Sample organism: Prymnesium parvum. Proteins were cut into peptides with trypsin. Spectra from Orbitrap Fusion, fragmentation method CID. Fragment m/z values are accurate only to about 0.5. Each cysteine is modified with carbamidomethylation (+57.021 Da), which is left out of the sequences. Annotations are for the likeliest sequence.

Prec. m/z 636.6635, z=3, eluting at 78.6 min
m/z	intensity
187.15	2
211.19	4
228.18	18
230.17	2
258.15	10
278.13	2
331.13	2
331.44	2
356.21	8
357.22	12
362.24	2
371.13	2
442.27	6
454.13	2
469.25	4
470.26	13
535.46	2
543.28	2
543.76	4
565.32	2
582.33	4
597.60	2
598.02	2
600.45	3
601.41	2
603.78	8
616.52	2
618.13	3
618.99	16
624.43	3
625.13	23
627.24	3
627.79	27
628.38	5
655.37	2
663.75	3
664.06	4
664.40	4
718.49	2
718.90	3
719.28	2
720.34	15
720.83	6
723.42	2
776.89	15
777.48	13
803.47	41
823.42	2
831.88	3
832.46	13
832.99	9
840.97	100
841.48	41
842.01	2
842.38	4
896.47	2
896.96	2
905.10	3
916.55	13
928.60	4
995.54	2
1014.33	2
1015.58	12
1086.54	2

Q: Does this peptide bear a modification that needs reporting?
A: Negative.

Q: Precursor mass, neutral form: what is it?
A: The calculation (m/z − 1.00728) × 3 returns 1906.969 Da.

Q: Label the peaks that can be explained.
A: y(3) 331.13, y(9)^2 535.46, y(9)^3 357.22, y(11)^2 664.06, y(12)^2 720.34, y(13)^2 776.89, y(14)^2 840.97, y(15)^2 905.10, b(2) 228.18, b(3) 356.21, b(4) 469.25, b(5) 582.33, y(4)-H2O 442.27, y(6)-NH3 628.38, b(2)-NH3 211.19, b(5)-NH3 565.32

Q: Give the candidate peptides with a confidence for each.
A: VQQLLQEYFNGKEPSK - almost certain